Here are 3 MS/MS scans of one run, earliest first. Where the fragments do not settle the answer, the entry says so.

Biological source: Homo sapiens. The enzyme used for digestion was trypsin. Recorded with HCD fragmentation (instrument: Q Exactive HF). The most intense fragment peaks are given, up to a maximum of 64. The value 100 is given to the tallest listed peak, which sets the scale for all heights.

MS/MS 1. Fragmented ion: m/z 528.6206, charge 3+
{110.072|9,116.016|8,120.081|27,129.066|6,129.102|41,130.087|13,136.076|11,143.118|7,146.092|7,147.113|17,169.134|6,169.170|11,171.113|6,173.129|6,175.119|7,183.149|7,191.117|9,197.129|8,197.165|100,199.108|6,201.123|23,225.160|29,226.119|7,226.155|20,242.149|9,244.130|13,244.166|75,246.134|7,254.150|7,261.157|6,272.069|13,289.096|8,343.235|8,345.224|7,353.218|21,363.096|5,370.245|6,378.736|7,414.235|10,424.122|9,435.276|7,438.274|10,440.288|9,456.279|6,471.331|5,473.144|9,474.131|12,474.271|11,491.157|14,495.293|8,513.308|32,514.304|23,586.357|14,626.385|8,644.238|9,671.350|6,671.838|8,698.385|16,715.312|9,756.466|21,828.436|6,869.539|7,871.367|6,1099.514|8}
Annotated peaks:
y1-H2O 129.102
y1-NH3 130.087
internal-LG-CO 143.118
y1 147.113
internal-VP-CO 169.134
internal-LG 171.113
internal-VP 197.129
a2 197.165
b2 225.160
y2-H2O 226.155
internal-DK 244.130
y2 244.166
internal-QC(cam) 289.096
y3 343.235
b3 353.218
internal-C(cam)SD 363.096
y7++ 378.736
internal-GLDK 414.235
y8++ 435.276
internal-LDKV 456.279
y4 471.331
internal-QC(cam)SD 491.157
y5 586.357
y12-H2O++ 671.350
y12-NH3++ 671.838
b6 715.312
y7 756.466
y8 869.539
Suggested sequence: (+26)-VVQC(cam)SDLGLDKVPK - 90%
Intensity explained: 57%; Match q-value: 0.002; Protein's organism: Homo sapiens; Residues whose order the peaks leave open: V1-V2, C4-D6, G8-L9

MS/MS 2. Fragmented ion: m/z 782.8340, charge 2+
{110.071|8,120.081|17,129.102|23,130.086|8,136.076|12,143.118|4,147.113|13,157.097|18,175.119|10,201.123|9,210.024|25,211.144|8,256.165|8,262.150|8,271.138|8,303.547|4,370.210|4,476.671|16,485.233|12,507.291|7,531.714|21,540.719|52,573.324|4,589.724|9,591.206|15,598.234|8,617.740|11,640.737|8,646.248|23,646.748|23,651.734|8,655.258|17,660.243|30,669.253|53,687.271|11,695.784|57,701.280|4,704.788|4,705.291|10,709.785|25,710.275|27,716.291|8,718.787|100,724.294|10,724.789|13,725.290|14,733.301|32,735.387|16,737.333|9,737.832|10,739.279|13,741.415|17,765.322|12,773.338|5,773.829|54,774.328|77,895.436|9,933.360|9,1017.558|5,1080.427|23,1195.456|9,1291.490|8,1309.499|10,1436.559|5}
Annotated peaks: none made
Suggested sequence: unidentified

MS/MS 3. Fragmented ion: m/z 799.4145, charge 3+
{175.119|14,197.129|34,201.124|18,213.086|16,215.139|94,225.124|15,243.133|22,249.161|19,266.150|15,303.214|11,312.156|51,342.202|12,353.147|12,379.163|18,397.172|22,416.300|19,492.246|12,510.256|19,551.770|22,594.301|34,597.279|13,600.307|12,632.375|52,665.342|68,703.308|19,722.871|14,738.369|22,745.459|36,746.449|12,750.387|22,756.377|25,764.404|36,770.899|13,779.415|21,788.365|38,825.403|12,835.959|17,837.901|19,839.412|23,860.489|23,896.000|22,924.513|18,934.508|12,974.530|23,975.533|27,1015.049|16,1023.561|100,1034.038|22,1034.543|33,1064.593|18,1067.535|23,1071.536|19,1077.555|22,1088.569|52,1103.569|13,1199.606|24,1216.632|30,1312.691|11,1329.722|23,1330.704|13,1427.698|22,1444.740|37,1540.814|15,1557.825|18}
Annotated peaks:
internal-IS 201.124
a2 215.139
b2-H2O 225.124
b2 243.133
y2 303.214
b3-H2O 312.156
internal-LLD 342.202
internal-PD(-h2o)TT 397.172
y3 416.300
internal-PD(-h2o)TTL 510.256
y10-NH3++ 600.307
y5 632.375
y12++ 722.871
y6 745.459
y13-NH3++ 770.899
y13++ 779.415
y14++ 835.959
b8 839.412
y7 860.489
y8 974.530
y8 isotope 975.533
y18++ 1034.038
y18++ isotope 1034.543
b10 1067.535
y9-NH3 1071.536
y19++ 1077.555
y9 1088.569
y10-NH3 1199.606
y10 1216.632
y11-NH3 1312.691
y11 1329.722
y12-NH3 1427.698
y12 1444.740
y13-NH3 1540.814
y13 1557.825
Suggested sequence: EISPD(-h2o)TTLLDLQNNDISELRK - 65%; EISPDTT(-h2o)LLDLQNNDISELRK - 10%; EISPDT(-h2o)TLLDLQNNDISELRK - 10%; something unlisted - 15%
Protein's organism: Homo sapiens